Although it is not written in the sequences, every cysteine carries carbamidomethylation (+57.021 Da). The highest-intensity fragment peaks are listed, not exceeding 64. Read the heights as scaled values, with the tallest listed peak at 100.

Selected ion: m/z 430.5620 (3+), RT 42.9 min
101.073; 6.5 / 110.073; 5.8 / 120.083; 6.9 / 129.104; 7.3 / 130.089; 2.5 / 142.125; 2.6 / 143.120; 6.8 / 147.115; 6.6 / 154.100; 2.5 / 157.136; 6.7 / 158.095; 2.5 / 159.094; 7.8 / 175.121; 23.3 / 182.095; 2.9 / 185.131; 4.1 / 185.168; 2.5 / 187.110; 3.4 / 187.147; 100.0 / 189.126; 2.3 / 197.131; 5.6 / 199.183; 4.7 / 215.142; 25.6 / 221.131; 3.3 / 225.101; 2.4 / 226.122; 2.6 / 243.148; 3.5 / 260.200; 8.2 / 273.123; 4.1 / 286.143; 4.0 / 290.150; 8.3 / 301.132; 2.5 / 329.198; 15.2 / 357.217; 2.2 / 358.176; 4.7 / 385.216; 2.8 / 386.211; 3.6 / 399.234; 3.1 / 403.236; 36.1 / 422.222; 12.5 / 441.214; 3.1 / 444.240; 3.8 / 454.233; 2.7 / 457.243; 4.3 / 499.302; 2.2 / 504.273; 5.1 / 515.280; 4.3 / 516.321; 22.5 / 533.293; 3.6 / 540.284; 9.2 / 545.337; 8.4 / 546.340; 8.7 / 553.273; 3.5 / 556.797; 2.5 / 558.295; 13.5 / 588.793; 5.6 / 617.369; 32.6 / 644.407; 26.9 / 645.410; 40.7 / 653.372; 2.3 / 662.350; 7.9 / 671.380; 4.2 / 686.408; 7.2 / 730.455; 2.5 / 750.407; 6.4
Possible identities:
#1 LAMSHPM[+15.9949]IAFR (good)
PTMs: oxidation on M7
Monoisotopic mass: 1288.6420 Da
Mass error: +17.1 ppm
Intensity explained: 13%
Backbone bonds with an ion: 5 of 10
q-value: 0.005
Protein: DNA mismatch repair protein MutL (mutL, A0AAW8R8T0)
Position in protein: 177-187
Species: Carnobacterium divergens
What each peak is: {"y1+": 175.121, "y6+": 750.407, "y7++": 444.240, "y9++": 553.273, "y10++": 588.793, "b2+": 185.131, "y1-NH3+": 158.095, "y6-CH4SO+": 686.408, "y10-CH4SO++": 556.797, "a2+": 157.136, "imm H": 110.073, "imm F": 120.083}
Further peaks fit a co-eluting peptide: NKDVTITLIDR, 3+, precursor 429.92. Ions: b2+ 243.148, y2+ 290.150, b3+ 358.176, y3+ 403.236, b4+ 457.243, y4+ 516.321, b5+ 558.295, y5+ 617.369, b6+ 671.380, y6+ 730.455

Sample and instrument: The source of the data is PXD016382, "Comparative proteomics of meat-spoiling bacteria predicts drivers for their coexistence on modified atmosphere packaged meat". The proteins underwent trypsin digestion. Instrument = Q Exactive HF-X; fragmentation = HCD.